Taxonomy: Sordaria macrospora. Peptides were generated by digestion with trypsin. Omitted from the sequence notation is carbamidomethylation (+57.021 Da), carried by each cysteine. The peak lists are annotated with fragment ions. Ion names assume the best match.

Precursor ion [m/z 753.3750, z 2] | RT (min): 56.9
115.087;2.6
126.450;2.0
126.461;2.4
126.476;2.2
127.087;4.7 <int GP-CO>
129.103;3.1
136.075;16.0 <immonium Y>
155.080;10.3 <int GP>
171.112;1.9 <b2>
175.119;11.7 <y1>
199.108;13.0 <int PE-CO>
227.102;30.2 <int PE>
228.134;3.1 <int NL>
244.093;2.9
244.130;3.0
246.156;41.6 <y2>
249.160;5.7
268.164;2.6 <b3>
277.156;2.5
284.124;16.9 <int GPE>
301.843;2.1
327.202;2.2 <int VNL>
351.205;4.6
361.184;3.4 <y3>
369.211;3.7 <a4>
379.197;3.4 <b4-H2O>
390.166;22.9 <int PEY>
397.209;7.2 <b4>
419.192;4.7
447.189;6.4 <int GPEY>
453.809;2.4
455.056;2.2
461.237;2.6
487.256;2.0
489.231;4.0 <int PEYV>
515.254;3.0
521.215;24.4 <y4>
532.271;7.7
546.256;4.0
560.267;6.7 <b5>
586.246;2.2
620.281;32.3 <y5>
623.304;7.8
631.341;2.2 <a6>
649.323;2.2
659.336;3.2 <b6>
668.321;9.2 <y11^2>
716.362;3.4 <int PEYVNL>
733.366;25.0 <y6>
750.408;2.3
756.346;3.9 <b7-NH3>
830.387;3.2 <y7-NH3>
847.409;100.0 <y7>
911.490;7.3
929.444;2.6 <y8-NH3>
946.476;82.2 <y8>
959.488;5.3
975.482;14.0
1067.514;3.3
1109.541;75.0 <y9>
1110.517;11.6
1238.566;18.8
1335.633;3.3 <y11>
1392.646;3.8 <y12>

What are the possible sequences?
LGPEYVNLVCDAR
Probability: 99%

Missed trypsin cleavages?
Count: 0.

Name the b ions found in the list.
b2, b3, b4, b5 and b6.

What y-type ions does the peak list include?
y1, y2, y3, y4, y5, y6, y7, y8, y9, y11 and y12.

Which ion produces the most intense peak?
Ion y7 is the peak at m/z 847.409: the last 7 residues (NLVCDAR), charge 1+.